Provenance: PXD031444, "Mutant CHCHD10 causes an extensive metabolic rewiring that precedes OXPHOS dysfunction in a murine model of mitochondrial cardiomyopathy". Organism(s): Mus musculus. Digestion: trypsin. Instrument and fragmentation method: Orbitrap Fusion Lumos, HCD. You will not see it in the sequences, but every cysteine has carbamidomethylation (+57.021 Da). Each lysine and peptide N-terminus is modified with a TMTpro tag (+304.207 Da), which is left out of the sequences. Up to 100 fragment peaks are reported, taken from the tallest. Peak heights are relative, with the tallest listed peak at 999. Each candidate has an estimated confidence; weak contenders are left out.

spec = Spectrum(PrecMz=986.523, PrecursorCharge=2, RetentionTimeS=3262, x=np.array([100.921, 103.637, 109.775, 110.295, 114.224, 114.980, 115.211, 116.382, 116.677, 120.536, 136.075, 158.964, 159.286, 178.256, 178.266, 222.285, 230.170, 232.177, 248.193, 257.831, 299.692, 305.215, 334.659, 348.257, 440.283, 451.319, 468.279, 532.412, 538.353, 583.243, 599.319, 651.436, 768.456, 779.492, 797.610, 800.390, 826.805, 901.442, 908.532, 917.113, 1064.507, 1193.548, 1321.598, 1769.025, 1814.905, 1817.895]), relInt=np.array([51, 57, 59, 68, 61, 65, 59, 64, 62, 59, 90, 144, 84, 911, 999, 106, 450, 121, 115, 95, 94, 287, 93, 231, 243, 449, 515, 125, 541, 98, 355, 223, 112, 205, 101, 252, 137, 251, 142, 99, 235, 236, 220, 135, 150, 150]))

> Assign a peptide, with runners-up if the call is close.
YMSNTYEQLSK 0.99

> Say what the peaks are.
136.075 imm(Y), 305.215 whole tag, 440.283 a1, 451.319 y1, 468.279 b1, 538.353 y2, 599.319 b2, 651.436 y3, 779.492 y4, 800.390 b4, 901.442 b5, 908.532 y5, 1064.507 b6, 1193.548 b7, 1321.598 b8